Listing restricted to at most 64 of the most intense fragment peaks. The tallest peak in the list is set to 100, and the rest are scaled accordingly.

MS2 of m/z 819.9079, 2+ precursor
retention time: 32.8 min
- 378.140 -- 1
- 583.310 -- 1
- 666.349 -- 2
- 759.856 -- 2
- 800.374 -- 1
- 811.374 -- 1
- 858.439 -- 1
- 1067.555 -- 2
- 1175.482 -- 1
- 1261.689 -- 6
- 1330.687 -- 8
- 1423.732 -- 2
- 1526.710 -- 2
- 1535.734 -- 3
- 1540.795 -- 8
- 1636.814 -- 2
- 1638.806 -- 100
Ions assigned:
m/z 1638.806: parent
m/z 1330.687: y13-H3PO4
m/z 1261.689: y12
m/z 1067.555: y10
m/z 378.140: b3
First choice: LPS[Phospho]PPPIAEDQLGPK - about even

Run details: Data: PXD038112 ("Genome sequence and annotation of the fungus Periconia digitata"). This one is from Periconia digitata. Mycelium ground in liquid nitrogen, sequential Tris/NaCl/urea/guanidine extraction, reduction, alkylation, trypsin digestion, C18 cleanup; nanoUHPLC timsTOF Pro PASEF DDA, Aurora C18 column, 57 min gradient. Peptides were generated by digestion with trypsin. The instrument was timsTOF Pro.